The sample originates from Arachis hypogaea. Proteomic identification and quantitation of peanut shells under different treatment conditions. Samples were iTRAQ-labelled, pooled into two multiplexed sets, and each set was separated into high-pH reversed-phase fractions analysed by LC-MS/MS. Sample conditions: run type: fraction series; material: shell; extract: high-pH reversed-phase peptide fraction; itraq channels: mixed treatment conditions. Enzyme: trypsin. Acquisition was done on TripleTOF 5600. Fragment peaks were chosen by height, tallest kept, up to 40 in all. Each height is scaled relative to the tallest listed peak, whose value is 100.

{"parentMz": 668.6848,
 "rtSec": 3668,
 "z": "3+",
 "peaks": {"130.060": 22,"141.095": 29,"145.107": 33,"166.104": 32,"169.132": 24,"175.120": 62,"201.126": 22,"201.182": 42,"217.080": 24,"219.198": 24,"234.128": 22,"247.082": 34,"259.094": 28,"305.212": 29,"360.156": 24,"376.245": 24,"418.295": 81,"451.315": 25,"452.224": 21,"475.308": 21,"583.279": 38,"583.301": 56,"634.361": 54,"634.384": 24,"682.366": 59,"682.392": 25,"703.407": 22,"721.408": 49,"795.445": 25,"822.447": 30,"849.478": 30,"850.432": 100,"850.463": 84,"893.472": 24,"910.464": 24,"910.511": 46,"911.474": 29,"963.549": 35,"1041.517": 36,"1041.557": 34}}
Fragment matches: y1 +R 175.120, y4 +NFF 583.301, y5 +V 682.366, y6 +L 795.445, y7 +D 910.464, y8 +M 1041.517, b1 +(+304.21)-I 418.295, b3 +TD 634.361, b4 +S 721.408, b5 +E 850.432, b6 +I 963.549, y3-NH3 452.224, a5 822.447, int. TD 217.080, int. IMD 360.156, cleaved tag 305.212
Sequence: (+304.21)-ITDSEIMDLVNFFR (secure)
PTMs: an iTRAQ 8-plex tag on the N-terminus | Calculated monoisotopic mass: 2003.0341 Da | Error: -0.7 ppm | Intensity explained: 49% | Cleavages seen: 10 of 13 | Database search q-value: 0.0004 | Residues the ladder does not order: T2-D3, N11-F13